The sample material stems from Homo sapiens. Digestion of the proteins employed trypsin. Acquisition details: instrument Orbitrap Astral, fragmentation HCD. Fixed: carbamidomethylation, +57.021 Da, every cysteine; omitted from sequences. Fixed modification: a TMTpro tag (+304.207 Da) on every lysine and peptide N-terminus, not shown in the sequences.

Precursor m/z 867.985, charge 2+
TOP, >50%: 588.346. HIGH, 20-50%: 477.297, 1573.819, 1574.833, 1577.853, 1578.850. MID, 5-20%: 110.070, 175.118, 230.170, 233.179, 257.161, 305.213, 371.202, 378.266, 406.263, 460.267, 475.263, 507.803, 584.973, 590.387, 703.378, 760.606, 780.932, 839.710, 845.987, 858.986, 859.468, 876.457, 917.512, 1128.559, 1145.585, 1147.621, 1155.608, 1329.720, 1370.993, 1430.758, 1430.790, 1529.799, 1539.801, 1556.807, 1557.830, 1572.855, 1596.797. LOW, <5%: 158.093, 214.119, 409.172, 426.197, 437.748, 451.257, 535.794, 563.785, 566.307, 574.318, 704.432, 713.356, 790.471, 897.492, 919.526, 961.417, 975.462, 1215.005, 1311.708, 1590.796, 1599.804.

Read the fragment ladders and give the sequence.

The neutral mass calculated from the precursor m/z 867.985 and charge 2+ is 1733.955 Da.

y ladder (C-terminus first), start = water + proton (19.018):
y1 175.118: +156.100 = R
y? 475.263: +300.145 = an unresolved gap
y? 588.346: +113.083 = L/I
y? 703.378: +115.032 = D
y? 917.512: +214.134 = perhaps L/I + T (order unknown)
y? 1145.585: +228.073 = perhaps N + N
y? 1329.720: +184.135 = perhaps A + L/I (order unknown)
Taking the last y ion from MH+ leaves 405.24 = T with the terminal +304.21

b ladder as read from the N-terminus, with a proton (1.007) as the base:
b1 406.263: +405.256 = T with the terminal +304.21
b2 477.297: +71.034 = A
b3 590.387: +113.090 = L/I
b4 704.432: +114.045 = N
b6 919.526: +215.094 = perhaps N + T, or Q + S (order unknown)
b8 1147.621: +228.095 = perhaps D + L/I, or E + V, or M + P, or N + N (order unknown)

Given the precursor mass, the b ion at 704.432 and the y ion at 917.512 break bonds that are 114.03 apart: N
Given the precursor mass, the b ion at 919.526 and the y ion at 917.512 break bonds that are 101.07 apart: T
Given the precursor mass, the b ion at 919.526 and the y ion at 703.378 break bonds that are 113.07 apart: L/I

The steps fix TALNNTLDL<300.145>R, where a mass stands for residues that they leave open. Read L as L or I.

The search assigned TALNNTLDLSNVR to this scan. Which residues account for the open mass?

The gap of 300.145 is SNV, calculated 300.143.
Whole peptide: calculated 1733.960 Da, measured 1733.955.

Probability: 0.99
Peak identities: y1 (175.118) | y4 (475.263) | y5 (588.346) | y6 (703.378) | y8 (917.512) | y10 (1145.585) | y12 (1329.720) | b1 (406.263) | b2 (477.297) | b3 (590.387) | b4 (704.432) | b6 (919.526) | b8 (1147.621) | y1-17 (158.093) | y2-17 (257.161) | y3-17 (371.202) | y10-17 (1128.559) | y12-18 (1311.708) | a1 (378.266) | prec-18^2 (858.986) | prec-17^2 (859.468) | int. NV (214.119) | tag ion (305.213)